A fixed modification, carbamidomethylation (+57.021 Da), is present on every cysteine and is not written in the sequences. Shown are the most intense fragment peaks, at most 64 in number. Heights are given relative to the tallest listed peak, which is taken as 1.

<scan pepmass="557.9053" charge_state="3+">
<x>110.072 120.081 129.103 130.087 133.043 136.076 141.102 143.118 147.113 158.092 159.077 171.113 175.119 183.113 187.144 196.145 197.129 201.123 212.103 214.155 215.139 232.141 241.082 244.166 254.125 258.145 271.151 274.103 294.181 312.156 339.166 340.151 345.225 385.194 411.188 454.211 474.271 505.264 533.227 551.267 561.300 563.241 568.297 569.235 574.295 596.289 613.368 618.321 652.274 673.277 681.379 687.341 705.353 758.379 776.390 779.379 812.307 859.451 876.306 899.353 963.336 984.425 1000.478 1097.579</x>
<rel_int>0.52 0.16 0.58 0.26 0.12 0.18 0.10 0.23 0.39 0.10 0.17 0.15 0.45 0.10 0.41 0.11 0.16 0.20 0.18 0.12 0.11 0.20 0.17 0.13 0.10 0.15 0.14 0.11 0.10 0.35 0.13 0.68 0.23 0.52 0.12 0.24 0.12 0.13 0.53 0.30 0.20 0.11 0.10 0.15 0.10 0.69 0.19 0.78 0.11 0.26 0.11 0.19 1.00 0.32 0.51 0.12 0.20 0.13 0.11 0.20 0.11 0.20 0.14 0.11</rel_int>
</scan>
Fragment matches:
- 596.29: b(5)
- 129.10: y(1)-H2O
- 385.19: b(3)
- 147.11: y(1)
- 130.09: y(1)-NH3
- 454.21: y(3)
- 812.31: y(6)-CH4SO
- 120.08: imm F
- 569.24: y(4)
- 271.15: b(2)
- 133.04: imm C(cam)
- 779.38: b(7)-NH3
- 652.27: y(5)-CH4SO
- 876.31: y(6)
- 963.34: y(7)
- 254.13: b(2)-NH3
- 294.18: y(2)
- 568.30: a(5)
First choice: NRNPNLSCM(ox)DCFK, very high, 99%
Chemical formula: C66H106N22O23S3 | Calculated mass: 1670.6963 Da | Precursor mass error: -1.4 ppm | Matched intensity: 27% | Bond coverage: 9 of 12 | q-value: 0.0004 | Order not shown by the fragments: N1-R2, P4-N5, C8-M9

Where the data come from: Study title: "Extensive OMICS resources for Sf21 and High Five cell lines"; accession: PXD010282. Species in the dataset: Spodoptera frugiperda and Trichoplusia ni. Conditions of this sample: strain: Sf21; material: cells; extract: tryptic peptides, high pH reversed-phase prefractionated; method: MaxQuant Andromeda peak list, HCD FTMS. For digestion, trypsin was used. These are deconvoluted peaks, so an ion of higher charge, the precursor included, can appear at its 1+ m/z.